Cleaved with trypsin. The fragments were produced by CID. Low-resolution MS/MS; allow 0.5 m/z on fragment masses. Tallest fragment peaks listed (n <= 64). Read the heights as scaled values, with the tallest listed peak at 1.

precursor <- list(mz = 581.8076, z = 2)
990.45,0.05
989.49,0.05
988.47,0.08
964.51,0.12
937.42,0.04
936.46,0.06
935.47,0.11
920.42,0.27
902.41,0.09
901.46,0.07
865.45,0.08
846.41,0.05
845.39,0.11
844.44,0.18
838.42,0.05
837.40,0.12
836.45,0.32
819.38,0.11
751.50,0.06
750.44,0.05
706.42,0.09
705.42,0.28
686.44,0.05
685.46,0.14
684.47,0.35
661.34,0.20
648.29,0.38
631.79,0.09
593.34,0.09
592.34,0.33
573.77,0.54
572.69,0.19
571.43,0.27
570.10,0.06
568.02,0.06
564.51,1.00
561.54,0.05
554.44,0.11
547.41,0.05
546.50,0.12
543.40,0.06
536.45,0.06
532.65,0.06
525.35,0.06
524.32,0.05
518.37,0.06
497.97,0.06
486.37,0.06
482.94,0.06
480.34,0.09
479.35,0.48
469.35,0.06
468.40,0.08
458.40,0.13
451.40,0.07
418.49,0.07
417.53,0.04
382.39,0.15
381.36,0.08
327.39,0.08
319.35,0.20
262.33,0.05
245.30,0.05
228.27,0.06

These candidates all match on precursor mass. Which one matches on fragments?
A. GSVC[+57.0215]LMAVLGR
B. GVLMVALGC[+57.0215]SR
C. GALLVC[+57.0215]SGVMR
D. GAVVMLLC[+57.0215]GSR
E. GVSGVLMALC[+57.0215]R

Answer D: GAVVMLLC[+57.0215]GSR.

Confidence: firm
Assignments:
b3	228.27
y2-NH3	245.30
y2	262.33
y3	319.35
b4	327.39
b5	458.40
y8²⁺	468.40
y4	479.35
y4 isotope	480.34
a6	543.40
b6	571.43
parent-H2O²⁺	572.69
parent-NH3²⁺	573.77
y5	592.34
y5 isotope	593.34
b7	684.47
b7 isotope	685.46
y6	705.42
y6 isotope	706.42
y7-NH3	819.38
y7	836.45
y7 isotope	837.40
b8	844.44
b8 isotope	845.39
b9	901.46
y8	935.47
y8 isotope	936.46
b10	988.47
b10 isotope	989.49